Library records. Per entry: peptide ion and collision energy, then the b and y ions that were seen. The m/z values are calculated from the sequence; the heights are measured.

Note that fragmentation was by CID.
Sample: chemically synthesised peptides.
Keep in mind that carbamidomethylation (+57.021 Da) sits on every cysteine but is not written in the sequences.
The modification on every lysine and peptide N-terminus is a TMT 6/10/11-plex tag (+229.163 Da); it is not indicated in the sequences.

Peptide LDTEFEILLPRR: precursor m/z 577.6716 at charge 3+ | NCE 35
BEGIN PEAKS
175.119[13] <y1+>
214.640[6] <y3++>
271.182[10] <y4++>
327.724[8] <y5++>
331.220[2] <y2+>
343.254[7] <b1+>
384.266[70] <y6++>
428.273[59] <y3+>
448.787[7] <y7++>
458.281[44] <b2+>
522.322[64] <y8++>
541.357[33] <y4+>
559.329[16] <b3+>
586.843[2] <y9++>
637.367[100] <y10++>
654.441[28] <y5+>
688.371[68] <b4+>
694.880[15] <y11++>
767.525[10] <y6+>
778.948[63] <b11++>
835.440[25] <b5+>
896.568[2] <y7+>
964.482[87] <b6+>
1077.567[23] <b7+>
1190.651[9] <b8+>
1303.735[3] <b9+>
1400.787[1] <b10+>
END PEAKS

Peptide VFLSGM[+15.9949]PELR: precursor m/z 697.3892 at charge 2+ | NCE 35
BEGIN PEAKS
288.203[100] <y2+>
329.239[48] <b1+>
331.171[5] <y5++>
359.681[2] <y6++>
459.739[3] <y8++>
476.307[29] <b2+>
514.298[18] <y4+>
533.273[10] <y9++>
589.391[42] <b3+>
661.334[13] <y5+>
676.423[65] <b4+>
718.355[10] <y6+>
733.445[15] <b5+>
805.387[27] <y7+>
880.480[40] <b6+>
918.471[23] <y8+>
977.533[2] <b7+>
1065.540[39] <y9+>
1106.575[44] <b8+>
1219.659[10] <b9+>
END PEAKS

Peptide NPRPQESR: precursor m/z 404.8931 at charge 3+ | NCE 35
BEGIN PEAKS
131.579[3] <y2++>
175.119[11] <y1+>
262.151[73] <y2+>
299.187[32] <b3++>
308.656[27] <y5++>
344.213[45] <b1+>
347.714[2] <b4++>
386.707[25] <y6++>
391.194[17] <y3+>
411.743[9] <b5++>
435.233[21] <y7++>
441.266[2] <b2+>
476.264[100] <b6++>
519.252[30] <y4+>
597.367[2] <b3+>
616.305[52] <y5+>
END PEAKS

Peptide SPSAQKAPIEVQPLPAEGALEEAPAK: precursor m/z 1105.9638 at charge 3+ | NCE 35
BEGIN PEAKS
317.202[1] <b1+>
376.276[7] <y1+>
447.313[2] <y2+>
529.324[5] <b6++>
544.366[45] <y3+>
564.843[14] <b7++>
572.324[1] <b4+>
613.369[2] <b8++>
615.403[23] <y4+>
669.911[13] <b9++>
700.383[3] <b5+>
706.385[15] <y12++>
734.432[41] <b10++>
744.445[16] <y5+>
762.927[1] <y13++>
783.966[39] <b11++>
811.454[11] <y14++>
847.996[100] <b12++>
873.488[23] <y6+>
875.483[3] <y15++>
896.522[12] <b13++>
925.017[1] <y16++>
953.064[71] <b14++>
986.572[15] <y7+>
1001.591[3] <b15++>
1037.109[14] <b16++>
1057.641[14] <b6+>
1094.607[2] <y19++>
1114.631[18] <y9+>
1128.678[17] <b7+>
1130.141[10] <b18++>
1165.660[13] <b19++>
1222.202[24] <b20++>
1225.730[2] <b8+>
1243.673[9] <y10+>
1286.723[13] <b21++>
1308.754[2] <y21++>
1314.710[4] <y11+>
1338.815[6] <b9+>
1351.244[20] <b22++>
1372.784[2] <y22++>
1386.763[68] <b23++>
1411.763[81] <y12+>
1467.857[7] <b10+>
1470.808[7] <b25++>
1500.344[18] <y25++>
1524.847[5] <y13+>
1566.926[16] <b11+>
1621.900[59] <y14+>
1694.984[32] <b12+>
1749.958[5] <y15+>
1849.027[4] <y16+>
1905.121[17] <b14+>
1978.069[2] <y17+>
END PEAKS

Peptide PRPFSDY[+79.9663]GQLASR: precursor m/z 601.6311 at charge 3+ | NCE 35
BEGIN PEAKS
175.119[4] <y1+>
242.166[11] <b2++>
262.151[7] <y2+>
287.669[1] <y5++>
290.692[2] <b3++>
316.180[3] <y6++>
327.223[1] <b1+>
333.188[13] <y3+>
364.226[29] <b4++>
407.742[16] <b5++>
437.695[2] <y7++>
446.272[16] <y4+>
465.256[100] <b6++>
483.324[11] <b2+>
495.208[2] <y8++>
538.724[6] <y9++>
574.331[16] <y5+>
580.377[31] <b3+>
586.771[25] <b7++>
612.258[3] <y10++>
615.281[11] <b8++>
631.352[15] <y6+>
660.785[5] <y11++>
679.311[26] <b9++>
727.445[12] <b4+>
735.853[12] <b10++>
738.835[5] <y12++>
771.371[15] <b11++>
814.477[14] <b5+>
814.887[26] <b12++>
874.382[36] <y7+>
929.504[3] <b6+>
989.409[9] <y8+>
1076.441[8] <y9+>
1229.555[1] <b8+>
1320.562[4] <y11+>
1357.614[1] <b9+>
END PEAKS

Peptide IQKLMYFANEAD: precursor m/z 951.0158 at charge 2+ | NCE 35
BEGIN PEAKS
343.254[4] <b1+>
471.313[7] <b2+>
618.383[23] <b6++>
666.273[3] <y6+>
691.917[31] <b7++>
727.436[27] <b8++>
779.892[1] <y11++>
784.457[46] <b9++>
828.571[6] <b3+>
829.336[3] <y7+>
848.978[100] <b10++>
884.497[49] <b11++>
941.655[11] <b4+>
1072.695[9] <b5+>
1073.461[4] <y9+>
1235.759[10] <b6+>
1382.827[5] <b7+>
1453.864[4] <b8+>
1558.777[3] <y11+>
END PEAKS

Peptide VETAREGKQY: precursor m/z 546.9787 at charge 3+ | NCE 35
BEGIN PEAKS
182.081[6] <y1+>
329.239[19] <b1+>
393.737[32] <b5++>
427.234[6] <y5++>
458.281[77] <b2+>
486.769[77] <b7++>
505.285[6] <y6++>
540.804[68] <y7++>
559.329[19] <b3+>
591.327[100] <y8++>
630.366[23] <b4+>
655.849[55] <y9++>
665.398[6] <b8++>
667.398[6] <y3+>
724.419[32] <y4+>
729.427[13] <b9++>
853.462[23] <y5+>
END PEAKS

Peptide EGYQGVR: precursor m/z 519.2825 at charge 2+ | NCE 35
BEGIN PEAKS
175.119[43] <y1+>
230.137[23] <y4++>
274.187[4] <y2+>
331.209[24] <y3+>
340.180[2] <y6++>
359.213[38] <b1+>
416.234[14] <b2+>
459.267[14] <y4+>
579.298[42] <b3+>
622.331[9] <y5+>
679.352[77] <y6+>
707.356[53] <b4+>
764.378[100] <b5+>
863.446[90] <b6+>
END PEAKS

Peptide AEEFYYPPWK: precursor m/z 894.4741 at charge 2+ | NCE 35
BEGIN PEAKS
301.207[4] <b1+>
376.276[29] <y1+>
430.250[6] <b2+>
460.266[2] <y5++>
559.292[15] <b3+>
562.355[10] <y2+>
615.331[1] <y7++>
659.408[12] <y3+>
679.853[7] <y8++>
706.361[23] <b4+>
744.374[3] <y9++>
756.461[100] <y4+>
869.424[59] <b5+>
919.524[20] <y5+>
1032.488[62] <b6+>
1082.587[13] <y6+>
1129.540[10] <b7+>
1226.593[3] <b8+>
1229.656[8] <y7+>
1358.698[3] <y8+>
1412.672[3] <b9+>
1487.741[3] <y9+>
END PEAKS

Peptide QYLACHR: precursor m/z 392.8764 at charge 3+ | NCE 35
BEGIN PEAKS
156.593[2] <y2++>
175.119[8] <y1+>
236.608[10] <y3++>
272.126[20] <y4++>
312.178[16] <y2+>
328.668[5] <y5++>
358.229[25] <b1+>
410.200[2] <y6++>
472.209[58] <y3+>
501.755[4] <b6++>
521.292[100] <b2+>
543.246[96] <y4+>
634.376[28] <b3+>
656.330[4] <y5+>
705.413[10] <b4+>
865.444[2] <b5+>
END PEAKS

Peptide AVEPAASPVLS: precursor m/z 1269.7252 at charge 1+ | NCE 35
BEGIN PEAKS
400.276[9] <b2+>
415.255[2] <y4+>
502.287[1] <y5+>
529.318[51] <b3+>
626.371[8] <b4+>
697.408[31] <b5+>
741.414[15] <y8+>
768.445[56] <b6+>
855.477[100] <b7+>
870.457[3] <y9+>
952.530[3] <b8+>
969.525[1] <y10+>
1051.599[51] <b9+>
1164.683[94] <b10+>
END PEAKS

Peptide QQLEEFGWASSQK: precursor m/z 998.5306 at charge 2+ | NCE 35
BEGIN PEAKS
358.229[29] <b1+>
376.276[36] <y1+>
486.287[49] <b2+>
504.334[19] <y2+>
591.366[33] <y3+>
599.371[34] <b3+>
678.398[64] <y4+>
728.414[69] <b4+>
749.435[70] <y5+>
857.457[100] <b5+>
935.515[31] <y6+>
992.536[29] <y7+>
1004.525[25] <b6+>
1061.547[37] <b7+>
1139.605[70] <y8+>
1247.626[38] <b8+>
1268.647[62] <y9+>
1318.663[38] <b9+>
1397.690[44] <y10+>
1405.695[15] <b10+>
1492.727[6] <b11+>
1510.774[29] <y11+>
1620.786[20] <b12+>
1638.833[28] <y12+>
END PEAKS